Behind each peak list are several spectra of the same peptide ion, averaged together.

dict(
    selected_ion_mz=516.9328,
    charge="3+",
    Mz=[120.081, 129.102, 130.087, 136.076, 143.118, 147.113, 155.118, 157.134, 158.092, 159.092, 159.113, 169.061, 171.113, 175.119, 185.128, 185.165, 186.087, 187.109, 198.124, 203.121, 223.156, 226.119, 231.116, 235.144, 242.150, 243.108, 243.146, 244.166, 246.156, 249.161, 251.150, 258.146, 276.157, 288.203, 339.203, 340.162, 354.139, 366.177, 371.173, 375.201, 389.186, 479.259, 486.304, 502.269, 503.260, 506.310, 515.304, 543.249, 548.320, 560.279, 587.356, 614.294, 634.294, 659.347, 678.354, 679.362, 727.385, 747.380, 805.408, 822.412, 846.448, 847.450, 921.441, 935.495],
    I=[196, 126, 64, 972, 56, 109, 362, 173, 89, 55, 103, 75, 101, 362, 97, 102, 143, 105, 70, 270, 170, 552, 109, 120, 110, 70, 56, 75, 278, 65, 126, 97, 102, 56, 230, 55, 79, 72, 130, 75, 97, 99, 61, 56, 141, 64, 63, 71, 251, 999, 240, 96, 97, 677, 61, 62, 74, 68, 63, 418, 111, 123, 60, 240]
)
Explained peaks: y1 (175.12); y2 (246.16); y3 (375.20); y4 (503.26); y5 (560.28); y6 (659.35); y7 (822.41); y8 (935.50); b2 (231.12); b4 (389.19); b6 (614.29); b7 (727.39); y1-NH3 (158.09); y5-NH3 (543.25); b4-H2O (371.17); a2 (203.12); internal-GQ (186.09); internal-PQ-CO (198.12); internal-PQ (226.12); internal-QL (242.15); internal-PQL (339.20); internal-PQLY (502.27); Imm-Y (136.08)
Best match: VMSAPQLYVGQEAR
Confidence: 0.99
PTMs: none; Calculated monoisotopic mass: 1547.7766 Da; Explained intensity: 59%; Source protein: Uncharacterized lipoprotein YeaY (yeaY, P0AA91); Protein's organism: Escherichia coli; Stretches of unproven order: V1-M2, S3-A4, P5-Q6

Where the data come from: Sample from Escherichia coli. Fragmentation method: HCD.